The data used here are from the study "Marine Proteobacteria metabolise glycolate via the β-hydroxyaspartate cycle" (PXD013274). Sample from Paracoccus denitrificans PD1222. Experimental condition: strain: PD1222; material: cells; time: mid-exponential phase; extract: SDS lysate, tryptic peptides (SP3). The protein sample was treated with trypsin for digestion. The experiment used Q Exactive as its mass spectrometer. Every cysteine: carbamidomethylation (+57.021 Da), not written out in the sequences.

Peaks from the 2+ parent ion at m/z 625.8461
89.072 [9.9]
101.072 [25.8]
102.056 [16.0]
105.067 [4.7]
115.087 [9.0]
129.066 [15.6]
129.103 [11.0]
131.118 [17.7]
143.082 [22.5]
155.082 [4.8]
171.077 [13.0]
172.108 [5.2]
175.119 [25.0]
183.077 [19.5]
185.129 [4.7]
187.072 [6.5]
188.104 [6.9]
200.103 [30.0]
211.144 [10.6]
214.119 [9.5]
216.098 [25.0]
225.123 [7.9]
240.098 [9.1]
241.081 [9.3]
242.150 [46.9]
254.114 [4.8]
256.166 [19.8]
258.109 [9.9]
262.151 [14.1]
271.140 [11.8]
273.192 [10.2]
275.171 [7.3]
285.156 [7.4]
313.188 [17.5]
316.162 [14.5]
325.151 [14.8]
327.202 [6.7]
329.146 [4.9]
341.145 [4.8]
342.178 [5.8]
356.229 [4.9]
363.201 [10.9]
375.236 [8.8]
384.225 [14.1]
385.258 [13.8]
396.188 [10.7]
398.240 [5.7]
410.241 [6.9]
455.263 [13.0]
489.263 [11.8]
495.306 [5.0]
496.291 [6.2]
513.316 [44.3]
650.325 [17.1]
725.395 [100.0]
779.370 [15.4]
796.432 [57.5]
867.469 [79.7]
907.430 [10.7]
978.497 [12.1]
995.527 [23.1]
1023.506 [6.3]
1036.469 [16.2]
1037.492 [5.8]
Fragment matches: 725.395 y6 | 867.469 y8 | 796.432 y7 | 242.150 int. LQ | 513.316 y4 | 200.103 int. QA | 101.072 imm(Q) | 175.119 y1 | 995.527 y9 | 143.082 b2 | 256.166 b3 | 313.188 int. ALQ | 384.225 b4 | 385.258 y3 | 455.263 b5 | 978.497 y9-NH3 | 489.263 y9-H2O++ | 271.140 int. QAA | 363.201 y6++ | 211.144 int. PL | 115.087 a2 | 496.291 y4-NH3 | 172.108 int. QA-CO | 495.306 y4-H2O | 356.229 a4 | 341.145 int. PDQ | 185.129 int. AL
Proposed peptide: AALQAAPDQPLR 99%
Modified residues: none
Calculated mass: 1249.6779 Da
Intensity explained: 62%
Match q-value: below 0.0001
Organism: Paracoccus denitrificans
Residues the ladder does not order: P7-D8, P10-L11